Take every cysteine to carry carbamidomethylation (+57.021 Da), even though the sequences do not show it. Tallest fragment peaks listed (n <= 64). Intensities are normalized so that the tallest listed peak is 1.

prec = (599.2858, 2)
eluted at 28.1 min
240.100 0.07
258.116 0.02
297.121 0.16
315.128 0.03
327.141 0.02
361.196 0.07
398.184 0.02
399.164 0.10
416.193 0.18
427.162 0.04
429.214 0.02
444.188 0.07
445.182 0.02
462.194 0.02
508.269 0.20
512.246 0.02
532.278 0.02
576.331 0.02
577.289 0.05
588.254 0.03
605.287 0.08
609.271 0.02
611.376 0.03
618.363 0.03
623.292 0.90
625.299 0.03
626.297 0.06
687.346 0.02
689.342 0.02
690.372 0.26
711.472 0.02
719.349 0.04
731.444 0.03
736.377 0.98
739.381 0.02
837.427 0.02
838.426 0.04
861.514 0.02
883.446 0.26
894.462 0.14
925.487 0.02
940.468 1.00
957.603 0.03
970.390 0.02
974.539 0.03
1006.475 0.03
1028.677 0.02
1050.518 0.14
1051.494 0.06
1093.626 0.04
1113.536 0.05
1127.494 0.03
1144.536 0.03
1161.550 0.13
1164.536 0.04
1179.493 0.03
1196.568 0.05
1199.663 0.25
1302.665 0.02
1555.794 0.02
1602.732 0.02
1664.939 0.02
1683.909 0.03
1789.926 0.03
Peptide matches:
#1 EQGFLS(fo)FWR | fairly confident
Calculated mass: 1196.5615 Da | Intensity explained: 64% | Bonds covered: 6 of 8 | From protein: ADP/ATP translocase 1 (Slc25a4, P48962) | Residues: 64-72 | Taxon: Mus musculus | Residues the ladder does not order: E1-Q2, W8-R9
What each peak is: y2 = 361.196 | y3 = 508.269 | y4 = 623.292 | y5 = 736.377 | y6 = 883.446 | y7 = 940.468 | b3 = 315.128 | b4 = 462.194 | y4-18 = 605.287 | y5-17 = 719.349 | y8-18 = 1050.518 | y8-17 = 1051.494 | b2-18 = 240.100 | b3-18 = 297.121 | b4-18 = 444.188

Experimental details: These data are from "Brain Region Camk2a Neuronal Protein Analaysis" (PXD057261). Sample from Mus musculus. Sample details: extract: BONCAT-labelled protein enrichment (DBCO beads). Enzymatic digestion was performed using trypsin. Recorded on timsTOF Pro.